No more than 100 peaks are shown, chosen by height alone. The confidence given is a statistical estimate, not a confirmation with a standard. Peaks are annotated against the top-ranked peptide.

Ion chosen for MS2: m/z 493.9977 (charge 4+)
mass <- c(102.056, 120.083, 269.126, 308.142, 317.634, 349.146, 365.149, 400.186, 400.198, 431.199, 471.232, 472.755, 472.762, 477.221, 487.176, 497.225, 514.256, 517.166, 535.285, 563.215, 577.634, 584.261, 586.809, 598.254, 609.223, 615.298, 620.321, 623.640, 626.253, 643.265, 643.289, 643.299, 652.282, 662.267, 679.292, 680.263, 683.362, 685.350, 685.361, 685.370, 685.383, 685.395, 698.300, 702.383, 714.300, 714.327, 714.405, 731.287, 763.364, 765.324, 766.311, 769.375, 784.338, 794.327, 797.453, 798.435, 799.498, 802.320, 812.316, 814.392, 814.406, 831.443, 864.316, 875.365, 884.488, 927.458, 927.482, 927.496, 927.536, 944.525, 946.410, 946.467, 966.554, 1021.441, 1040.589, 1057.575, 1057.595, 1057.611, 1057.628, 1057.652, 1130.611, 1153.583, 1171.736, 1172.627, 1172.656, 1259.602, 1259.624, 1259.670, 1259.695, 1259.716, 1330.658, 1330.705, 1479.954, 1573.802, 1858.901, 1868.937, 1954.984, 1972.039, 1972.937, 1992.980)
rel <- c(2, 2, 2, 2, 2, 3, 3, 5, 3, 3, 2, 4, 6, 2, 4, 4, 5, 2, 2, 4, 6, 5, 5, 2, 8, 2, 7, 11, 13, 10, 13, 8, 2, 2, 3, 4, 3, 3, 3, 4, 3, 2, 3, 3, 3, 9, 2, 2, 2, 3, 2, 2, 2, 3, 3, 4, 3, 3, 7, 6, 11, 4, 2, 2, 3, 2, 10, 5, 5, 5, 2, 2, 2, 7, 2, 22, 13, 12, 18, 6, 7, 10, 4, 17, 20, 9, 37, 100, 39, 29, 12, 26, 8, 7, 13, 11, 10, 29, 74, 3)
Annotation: 1259.67 -> y10 | 1330.71 -> y11 | 1172.63 -> y9 | 1858.90 -> y15 | 643.29 -> b5 | 626.25 -> b5-NH3 | 1057.60 -> y8 | 814.41 -> y6-NH3 | 714.33 -> b6 | 1573.80 -> y13 | 620.32 -> y15^3+ | 472.76 -> y7^2+ | 586.81 -> y9^2+ | 514.26 -> b13^3+ | 944.53 -> y7 | 927.50 -> y7-NH3 | 831.44 -> y6 | 349.15 -> b6-NH3^2+ | 400.20 -> b3 | 702.38 -> y5 | 685.36 -> y5-NH3 | 471.23 -> int. RNEA | 102.06 -> immonium E | 1040.59 -> y8-NH3 | 784.34 -> b7-NH3
ID: NERNEASDLLERLREE
Confidence: high, 99%
Calculated mass: 1971.9610 Da; Error: +0.4 ppm; Intensity explained: 33%; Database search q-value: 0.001; Observed mass: 1971.962 Da

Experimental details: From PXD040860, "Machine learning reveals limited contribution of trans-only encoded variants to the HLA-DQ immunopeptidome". The sample was prepared from Homo sapiens. Conditions of this sample: run type: fraction series; strain: IHW09093; material: HLA-homozygous B lymphoblastoid cells; medium: RPMI with 15% fetal bovine serum and sodium pyruvate; extract: HLA-DQ-bound peptides (SPVL3 antibody affinity eluate); fraction: RP-HPLC fraction 23. The peptides were measured without protease digestion. Run on TripleTOF 5600.